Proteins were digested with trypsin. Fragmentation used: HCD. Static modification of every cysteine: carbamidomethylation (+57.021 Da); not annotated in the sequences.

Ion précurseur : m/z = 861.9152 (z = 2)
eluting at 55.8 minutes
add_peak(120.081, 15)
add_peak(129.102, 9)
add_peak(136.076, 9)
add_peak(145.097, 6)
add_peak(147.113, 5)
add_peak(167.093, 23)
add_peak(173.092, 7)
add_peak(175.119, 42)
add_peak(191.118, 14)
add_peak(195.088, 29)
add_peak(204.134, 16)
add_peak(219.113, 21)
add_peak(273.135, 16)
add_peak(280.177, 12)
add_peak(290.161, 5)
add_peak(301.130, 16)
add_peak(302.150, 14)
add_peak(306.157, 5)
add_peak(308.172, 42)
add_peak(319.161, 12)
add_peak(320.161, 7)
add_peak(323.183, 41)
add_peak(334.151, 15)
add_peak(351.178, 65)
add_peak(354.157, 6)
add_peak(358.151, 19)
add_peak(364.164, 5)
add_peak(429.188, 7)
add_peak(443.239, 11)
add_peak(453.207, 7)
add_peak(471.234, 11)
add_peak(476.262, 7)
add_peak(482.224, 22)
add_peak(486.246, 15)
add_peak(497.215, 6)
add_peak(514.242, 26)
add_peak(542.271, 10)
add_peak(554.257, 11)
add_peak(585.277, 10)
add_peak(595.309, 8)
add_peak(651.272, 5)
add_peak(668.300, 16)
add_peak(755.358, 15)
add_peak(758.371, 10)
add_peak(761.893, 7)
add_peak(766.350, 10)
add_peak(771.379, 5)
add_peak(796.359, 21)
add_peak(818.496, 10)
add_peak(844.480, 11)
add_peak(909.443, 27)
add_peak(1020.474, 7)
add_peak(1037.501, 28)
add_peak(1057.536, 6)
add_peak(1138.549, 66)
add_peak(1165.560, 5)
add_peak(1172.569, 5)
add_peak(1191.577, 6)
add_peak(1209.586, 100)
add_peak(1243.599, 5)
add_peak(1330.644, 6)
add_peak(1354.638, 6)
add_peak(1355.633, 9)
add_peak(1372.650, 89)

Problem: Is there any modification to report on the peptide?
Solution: Modified: yes (carbamylation on the N-terminus).

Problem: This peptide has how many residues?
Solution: The peptide has 14 residues.

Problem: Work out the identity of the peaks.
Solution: a1 at 129.102, imm. Y at 136.076, int. AT-CO at 145.097, int. GH-CO at 167.093, int. AT at 173.092, y1 at 175.119, int. GH at 195.088, int. HY-CO at 273.135, int. HY at 301.130, a3 at 323.183, b3 at 351.178, int. GHY at 358.151, int. GHYA at 429.188, y3 at 453.207, a4 at 486.246, b4 at 514.242, y4 at 554.257, b5 at 585.277, y5-NH3 at 651.272, y5 at 668.300, y12 2+ at 755.358, b13-NH3 2+ at 766.350, y6 at 796.359, y7 at 909.443, y8-NH3 at 1020.474, y8 at 1037.501, y9 at 1138.549, y10-H2O at 1191.577, y10 at 1209.586, y11-H2O at 1354.638, y11-NH3 at 1355.633, y11 at 1372.650

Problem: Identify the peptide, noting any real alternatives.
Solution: [Carbamyl]-LGHYATQLQNTYDR (very strong, 99%)

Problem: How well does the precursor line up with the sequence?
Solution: Theoretical m/z = 861.9133, thus error = +2.1 ppm.

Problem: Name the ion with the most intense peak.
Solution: The peak at m/z 1209.586 is the ion y10, which here means the last 10 residues (ATQLQNTYDR), charge 1+.

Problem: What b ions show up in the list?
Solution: b3, b4 and b5.

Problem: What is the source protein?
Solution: Signal transducer and activator of transcription 5B (STAT5B, P51692), residues 87 to 100.